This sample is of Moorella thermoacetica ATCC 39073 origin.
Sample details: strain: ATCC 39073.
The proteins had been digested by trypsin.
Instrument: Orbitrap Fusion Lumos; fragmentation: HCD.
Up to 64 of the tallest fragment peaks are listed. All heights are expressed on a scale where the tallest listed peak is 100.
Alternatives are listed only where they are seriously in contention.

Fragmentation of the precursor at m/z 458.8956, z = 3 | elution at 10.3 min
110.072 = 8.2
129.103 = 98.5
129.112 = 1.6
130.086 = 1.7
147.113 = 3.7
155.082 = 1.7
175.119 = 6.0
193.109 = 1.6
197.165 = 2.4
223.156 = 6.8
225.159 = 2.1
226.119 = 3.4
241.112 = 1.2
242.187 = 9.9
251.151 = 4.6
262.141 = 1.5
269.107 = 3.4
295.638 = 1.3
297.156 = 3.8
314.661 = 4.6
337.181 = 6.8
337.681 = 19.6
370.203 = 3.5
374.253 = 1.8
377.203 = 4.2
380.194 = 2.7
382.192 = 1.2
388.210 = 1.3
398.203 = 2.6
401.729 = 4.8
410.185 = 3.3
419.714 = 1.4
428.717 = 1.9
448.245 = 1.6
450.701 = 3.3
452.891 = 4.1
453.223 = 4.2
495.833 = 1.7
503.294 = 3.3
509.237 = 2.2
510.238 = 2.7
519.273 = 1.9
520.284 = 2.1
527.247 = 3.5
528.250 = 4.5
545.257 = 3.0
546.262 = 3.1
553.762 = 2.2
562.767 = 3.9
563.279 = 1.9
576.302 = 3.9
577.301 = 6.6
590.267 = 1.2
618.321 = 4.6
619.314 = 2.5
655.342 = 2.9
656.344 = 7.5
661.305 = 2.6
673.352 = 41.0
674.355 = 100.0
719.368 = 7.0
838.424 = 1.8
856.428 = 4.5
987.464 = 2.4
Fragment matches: y1+ (175.119), y3+ (374.253), y4+ (503.294), y5+ (618.321), y6+ (719.368), y7+ (856.428), y7++ (428.717), y8+ (987.464), y9++ (562.767), y10++ (619.314), b2+ (251.151), b3+ (388.210), y7-H2O+ (838.424), y7-H2O++ (419.714), y9-H2O++ (553.762), b3-H2O+ (370.203), a2+ (223.156), precursor-H2O+++ (452.891), precursor-NH3+++ (453.223), imm H (110.072), imm R (129.112)
Sequence: HIHMHTDEAKR
Confidence in the match: near certain
Modifications: none
Formula: C57H91N21O17S
Calculated monoisotopic mass: 1373.6623 Da
Mass error: +2.0 ppm
Explained intensity: 17%
Backbone bonds with an ion: 9 of 10
From protein: Phosphate propanoyltransferase (Moth_1181, Q2RJ94)
Protein positions: 125-135
Precursor neutral mass: 1373.665 Da
Order not shown by the fragments: A9-K10